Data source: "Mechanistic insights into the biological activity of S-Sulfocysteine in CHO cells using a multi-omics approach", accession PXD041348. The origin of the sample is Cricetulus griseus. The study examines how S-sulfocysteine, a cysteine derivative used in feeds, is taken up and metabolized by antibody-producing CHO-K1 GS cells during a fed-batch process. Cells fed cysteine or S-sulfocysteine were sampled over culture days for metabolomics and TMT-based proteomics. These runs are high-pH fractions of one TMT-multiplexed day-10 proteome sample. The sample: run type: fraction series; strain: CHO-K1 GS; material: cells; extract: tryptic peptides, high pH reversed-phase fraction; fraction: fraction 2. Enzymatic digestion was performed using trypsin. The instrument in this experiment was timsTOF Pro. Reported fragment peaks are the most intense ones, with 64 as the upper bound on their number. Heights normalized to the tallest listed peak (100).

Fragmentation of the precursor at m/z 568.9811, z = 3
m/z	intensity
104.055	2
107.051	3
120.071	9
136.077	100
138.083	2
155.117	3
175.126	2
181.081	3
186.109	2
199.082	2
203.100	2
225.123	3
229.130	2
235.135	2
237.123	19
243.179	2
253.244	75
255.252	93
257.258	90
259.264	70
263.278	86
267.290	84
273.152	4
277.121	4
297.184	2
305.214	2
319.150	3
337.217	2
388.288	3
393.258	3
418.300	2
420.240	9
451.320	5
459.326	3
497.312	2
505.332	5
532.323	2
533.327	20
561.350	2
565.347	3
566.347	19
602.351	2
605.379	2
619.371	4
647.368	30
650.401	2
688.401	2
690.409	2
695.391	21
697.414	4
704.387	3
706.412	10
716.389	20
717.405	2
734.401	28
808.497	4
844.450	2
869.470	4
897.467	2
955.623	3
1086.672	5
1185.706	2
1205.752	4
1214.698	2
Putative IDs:
1. (tmtpro)-DLNSYLEDK(tmtpro) (very strong)
Modified residues: a TMTpro tag on the N-terminus and a TMTpro tag on K9
Calculated mass: 1703.9227 Da
Error: -0.7 ppm
Measured neutral mass: 1703.921 Da
Annotated peaks:
104.055	2	?
107.051	3	?
120.071	9	?
136.077	100	Y immonium
138.083	2	?
155.117	3	?
175.126	2	?
181.081	3	?
186.109	2	?
199.082	2	?
203.100	2	?
225.123	3	?
229.130	2	?
235.135	2	?
237.123	19	?
243.179	2	?
253.244	75	?
255.252	93	?
257.258	90	?
259.264	70	?
263.278	86	?
267.290	84	?
273.152	4	?
277.121	4	?
297.184	2	?
305.214	2	intact tag
319.150	3	?
337.217	2	?
388.288	3	?
393.258	3	?
418.300	2	?
420.240	9	b1
451.320	5	y1
459.326	3	?
497.312	2	?
505.332	5	a2
532.323	2	?
533.327	20	b2
561.350	2	?
565.347	3	?
566.347	19	y2
602.351	2	?
605.379	2	?
619.371	4	a3
647.368	30	b3
650.401	2	?
688.401	2	?
690.409	2	?
695.391	21	y3
697.414	4	?
704.387	3	?
706.412	10	?
716.389	20	b4-H2O
717.405	2	?
734.401	28	b4
808.497	4	?
844.450	2	?
869.470	4	a5
897.467	2	b5
955.623	3	?
1086.672	5	?
1185.706	2	?
1205.752	4	?
1214.698	2	?